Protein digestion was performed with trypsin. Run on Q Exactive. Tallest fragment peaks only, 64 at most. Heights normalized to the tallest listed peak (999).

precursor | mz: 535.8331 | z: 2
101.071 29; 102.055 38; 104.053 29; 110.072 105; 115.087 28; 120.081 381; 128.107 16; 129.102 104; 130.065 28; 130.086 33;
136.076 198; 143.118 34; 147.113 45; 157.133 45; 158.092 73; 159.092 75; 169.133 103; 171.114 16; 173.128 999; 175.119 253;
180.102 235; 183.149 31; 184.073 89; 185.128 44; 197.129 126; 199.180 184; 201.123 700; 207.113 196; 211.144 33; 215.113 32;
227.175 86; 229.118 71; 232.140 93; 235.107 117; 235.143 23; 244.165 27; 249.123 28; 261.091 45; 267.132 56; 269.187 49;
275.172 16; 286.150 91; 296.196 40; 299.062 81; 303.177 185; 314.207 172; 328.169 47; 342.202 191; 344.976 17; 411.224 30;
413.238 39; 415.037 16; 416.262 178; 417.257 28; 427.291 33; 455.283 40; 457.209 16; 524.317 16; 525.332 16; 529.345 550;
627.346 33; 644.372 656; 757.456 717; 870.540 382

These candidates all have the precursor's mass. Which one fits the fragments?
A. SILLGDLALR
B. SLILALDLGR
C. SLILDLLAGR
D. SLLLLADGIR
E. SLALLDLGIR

Option C, SLILDLLAGR.

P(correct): 99%
Peak assignments: a2 at 173.13, y7 at 757.46, b2 at 201.12, y6 at 644.37, y5 at 529.35, y8 at 870.54, y1 at 175.12, ILD internal at 342.20, y3 at 303.18, LI-CO internal at 199.18, y4 at 416.26, b3 at 314.21, y2 at 232.14, y3-NH3 at 286.15, LI internal at 227.18, y1-NH3 at 158.09, LD internal at 229.12, LA-CO internal at 157.13, LA internal at 185.13, b3-H2O at 296.20, LILD internal at 455.28, DLLA internal at 413.24, b4 at 427.29, y6-NH3 at 627.35, y2-NH3 at 215.11